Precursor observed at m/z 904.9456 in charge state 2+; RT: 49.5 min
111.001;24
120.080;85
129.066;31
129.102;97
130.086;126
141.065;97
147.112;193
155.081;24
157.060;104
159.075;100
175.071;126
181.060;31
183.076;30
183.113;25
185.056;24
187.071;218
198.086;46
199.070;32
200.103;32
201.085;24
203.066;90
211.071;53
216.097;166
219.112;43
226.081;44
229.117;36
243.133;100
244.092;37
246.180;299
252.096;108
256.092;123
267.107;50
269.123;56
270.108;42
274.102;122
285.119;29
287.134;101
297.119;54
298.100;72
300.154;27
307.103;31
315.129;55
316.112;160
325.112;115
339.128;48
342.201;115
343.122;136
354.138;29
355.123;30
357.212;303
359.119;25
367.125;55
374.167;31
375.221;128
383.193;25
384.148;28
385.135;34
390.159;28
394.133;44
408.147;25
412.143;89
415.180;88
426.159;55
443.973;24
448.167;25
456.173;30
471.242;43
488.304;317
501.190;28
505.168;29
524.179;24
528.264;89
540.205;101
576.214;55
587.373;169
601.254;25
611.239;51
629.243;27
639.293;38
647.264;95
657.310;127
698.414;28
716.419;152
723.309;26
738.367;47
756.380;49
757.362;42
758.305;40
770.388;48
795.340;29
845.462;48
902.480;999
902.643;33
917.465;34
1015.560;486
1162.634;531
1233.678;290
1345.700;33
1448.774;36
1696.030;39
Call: ADSSSQAFIGEEVLEVK
Match confidence: 99%
Modifications: none
Theoretical neutral mass: 1807.8840 Da
Bonds covered: 15 of 16
Neutral mass: 1807.877 Da
Order not fixed by the main ion series: A1-D2
Assignments:
- y1 +K, 147.112
- y2 +V, 246.180
- y3 +E, 375.221
- y4 +L, 488.304
- y5 +V, 587.373
- y6 +E, 716.419
- y7 +E, 845.462
- y8 +G, 902.480
- y9 +I, 1015.560
- y10 +F, 1162.634
- y11 +A, 1233.678
- y13 +SQ, 1448.774
- b2 +AD, 187.071
- b3 +S, 274.102
- b5 +SS, 448.167
- b7 +QA, 647.264
- y1-H2O, 129.102
- y1-NH3, 130.086
- y3-H2O, 357.212
- y6-H2O, 698.414
- b3-H2O, 256.092
- b4-H2O, 343.122
- b7-H2O, 629.243
- a2, 159.075
- int SS-H2O, 157.060
- int SS, 175.071
- int DS-H2O, 185.056
- int SQ-H2O, 198.086
- int QA, 200.103
- int DS, 203.066
- int SQ, 216.097
- int AF, 219.112
- int EV, 229.117
- int LE, 243.133
- int SQA-H2O, 269.123
- int SQA, 287.134
- int GEE-H2O, 298.100
- int IGE, 300.154
- int GEE, 316.112
- int EVL, 342.201
- int SSQA, 374.167
- int SSSQ, 390.159
- int GEEV, 415.180
- int EEVL, 471.242
- imm F, 120.080

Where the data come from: This one is from Homo sapiens. Fragmentation method: HCD.